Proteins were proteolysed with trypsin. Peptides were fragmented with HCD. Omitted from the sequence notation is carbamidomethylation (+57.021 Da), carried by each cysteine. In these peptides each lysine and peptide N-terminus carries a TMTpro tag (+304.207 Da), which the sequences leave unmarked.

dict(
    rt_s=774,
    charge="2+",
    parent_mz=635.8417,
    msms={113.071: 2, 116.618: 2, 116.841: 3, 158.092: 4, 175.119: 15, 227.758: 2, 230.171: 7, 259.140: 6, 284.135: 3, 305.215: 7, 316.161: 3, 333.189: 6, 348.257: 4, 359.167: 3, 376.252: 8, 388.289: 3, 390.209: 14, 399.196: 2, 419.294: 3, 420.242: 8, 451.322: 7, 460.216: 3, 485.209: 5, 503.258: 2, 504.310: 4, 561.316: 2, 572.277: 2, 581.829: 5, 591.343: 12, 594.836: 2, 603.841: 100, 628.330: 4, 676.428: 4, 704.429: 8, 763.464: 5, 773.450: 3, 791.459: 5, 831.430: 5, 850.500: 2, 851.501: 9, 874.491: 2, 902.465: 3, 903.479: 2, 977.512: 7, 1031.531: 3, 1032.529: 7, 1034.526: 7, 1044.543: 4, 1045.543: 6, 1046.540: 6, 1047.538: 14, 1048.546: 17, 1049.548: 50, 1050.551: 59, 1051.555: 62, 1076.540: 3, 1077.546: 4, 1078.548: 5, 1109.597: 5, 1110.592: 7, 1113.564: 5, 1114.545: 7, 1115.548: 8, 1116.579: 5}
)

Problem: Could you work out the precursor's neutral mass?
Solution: 1269.669 Da, which is the difference m/z − 1.00728 multiplied by 2.

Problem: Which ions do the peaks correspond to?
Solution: y1-NH3 = 158.09; y1 = 175.12; y2-NH3 = 259.14; y5 2+ = 284.14; tag ion = 305.22; y3-NH3 = 316.16; y3 = 333.19; a1 = 348.26; b1 = 376.25; y5-CH4SO = 503.26; b2 = 504.31; b3 = 591.34; parent-CH4SO 2+ = 603.84; a4 = 676.43; b4 = 704.43; a5 = 763.46; b5-H2O = 773.45; b5 = 791.46; y8-CH4SO = 831.43; b6-CH4SO = 874.49; b7-H2O = 977.51; b8-H2O = 1078.55

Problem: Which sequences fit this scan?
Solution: AQSLSM[Oxidation]GTR, 0.99